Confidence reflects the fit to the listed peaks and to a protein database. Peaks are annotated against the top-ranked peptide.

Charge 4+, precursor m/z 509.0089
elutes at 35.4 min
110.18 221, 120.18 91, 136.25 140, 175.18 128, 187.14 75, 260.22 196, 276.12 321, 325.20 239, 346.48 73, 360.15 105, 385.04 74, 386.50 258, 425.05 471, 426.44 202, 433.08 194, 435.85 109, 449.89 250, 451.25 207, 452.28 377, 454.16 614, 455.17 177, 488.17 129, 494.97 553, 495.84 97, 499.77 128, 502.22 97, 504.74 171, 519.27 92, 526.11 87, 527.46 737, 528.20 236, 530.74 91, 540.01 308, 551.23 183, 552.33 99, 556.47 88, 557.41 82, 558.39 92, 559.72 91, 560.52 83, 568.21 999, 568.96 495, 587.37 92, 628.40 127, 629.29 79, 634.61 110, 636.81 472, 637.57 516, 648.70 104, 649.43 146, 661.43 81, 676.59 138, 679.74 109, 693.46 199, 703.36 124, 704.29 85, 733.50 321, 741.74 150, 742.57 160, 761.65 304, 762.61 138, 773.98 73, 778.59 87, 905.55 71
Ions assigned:
| m/z | ion |
|---|---|
| 175.18 | y1 |
| 519.27 | y4 |
| 260.22 | y4^2+ |
| 540.01 | y9^2+ |
| 568.21 | y10^2+ |
| 636.81 | y11^2+ |
| 425.05 | y11^3+ |
| 741.74 | y13^2+ |
| 494.97 | y13^3+ |
| 325.20 | b3 |
| 454.16 | b4 |
| 551.23 | b5 |
| 276.12 | b5^2+ |
| 761.65 | b7 |
| 449.89 | b8^2+ |
| 502.22 | y4-NH3 |
| 693.46 | y12^2+ or b13^2+ |
| 504.74 | parent-H2O^4+ |
| 110.18 | imm(H) |
| 120.18 | imm(F) |
| 455.17 | b4 isotope |
| 762.61 | b7 isotope |
Likeliest peptide: RAPEPPIHGPEGFEGMRR 99%
Chemical formula: C88H137N29O25S
Intensity explained: 48%
Bonds covered: 8 of 17
Protein match: Methionine aminopeptidase (map, A0A1S1P462)
Location: 14-31
Organism: Methylorubrum extorquens

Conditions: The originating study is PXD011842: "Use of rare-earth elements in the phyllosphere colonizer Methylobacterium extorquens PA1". Sampled organism(s): Methylorubrum extorquens PA1. Conditions of this sample: strain: PA1; material: bacterial cells. Proteolytic enzyme: trypsin. Measured on Orbitrap Fusion (HCD). Fragment m/z values are accurate only to about 0.5.